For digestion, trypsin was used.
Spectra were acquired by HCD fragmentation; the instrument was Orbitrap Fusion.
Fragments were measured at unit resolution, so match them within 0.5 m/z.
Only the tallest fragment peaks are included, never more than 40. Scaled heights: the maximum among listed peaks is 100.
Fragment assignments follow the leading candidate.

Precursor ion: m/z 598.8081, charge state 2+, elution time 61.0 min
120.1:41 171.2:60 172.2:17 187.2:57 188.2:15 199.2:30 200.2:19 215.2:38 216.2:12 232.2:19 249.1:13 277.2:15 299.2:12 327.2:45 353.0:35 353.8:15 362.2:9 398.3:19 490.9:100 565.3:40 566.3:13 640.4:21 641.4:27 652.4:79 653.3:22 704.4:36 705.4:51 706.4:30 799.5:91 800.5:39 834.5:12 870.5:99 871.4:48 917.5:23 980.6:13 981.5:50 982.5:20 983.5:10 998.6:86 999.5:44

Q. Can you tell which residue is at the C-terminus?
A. R (arginine).

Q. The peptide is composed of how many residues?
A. Length: 11 residues.

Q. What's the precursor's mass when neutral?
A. It is 1195.602 Da, since (m/z − 1.00728) × 2 gives that value.

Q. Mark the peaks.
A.
  232.2 y2 +GR
  565.3 y5 +GFE
  652.4 y6 +S
  799.5 y7 +F
  870.5 y8 +A
  998.6 y9 +Q
  199.2 b2 +VV
  327.2 b3 +Q
  398.3 b4 +A
  215.2 y2-NH3
  980.6 y9-H2O
  171.2 a2
  299.2 a3
  120.1 immonium F
  566.3 y5 M+1
  653.3 y6 M+1
  800.5 y7 M+1
  871.4 y8 M+1
  999.5 y9 M+1

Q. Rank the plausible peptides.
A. VVQAFSGFEGR
ID confidence: very high, 99%

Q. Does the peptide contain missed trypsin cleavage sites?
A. No, none.

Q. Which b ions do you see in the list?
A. b2, b3 and b4.

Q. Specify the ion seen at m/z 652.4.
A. Peak at m/z 652.4, assigned y6: the last 6 residues (SGFEGR), charge 1+.

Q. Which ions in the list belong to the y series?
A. y2, y5, y6, y7, y8 and y9.